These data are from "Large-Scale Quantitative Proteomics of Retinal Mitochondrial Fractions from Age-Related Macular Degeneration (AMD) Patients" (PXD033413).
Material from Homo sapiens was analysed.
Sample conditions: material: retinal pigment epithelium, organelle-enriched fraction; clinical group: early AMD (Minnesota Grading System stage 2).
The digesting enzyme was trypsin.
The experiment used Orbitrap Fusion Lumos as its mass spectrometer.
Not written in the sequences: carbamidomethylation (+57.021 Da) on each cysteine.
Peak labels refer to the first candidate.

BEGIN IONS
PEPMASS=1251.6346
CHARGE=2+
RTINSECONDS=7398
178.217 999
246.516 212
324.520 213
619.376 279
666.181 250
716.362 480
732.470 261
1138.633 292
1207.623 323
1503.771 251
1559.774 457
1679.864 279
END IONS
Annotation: [(619.38, "y(5)"), (732.47, "y(6)"), (1138.63, "y(10)"), (1207.62, "y(11)-H2O"), (1559.77, "y(15)")]
Best candidate: GPDGLGFSIVGGYGSPHGDLPIYVK
Confidence: 60%
Other candidates: none
Neutral mass: 2501.255 Da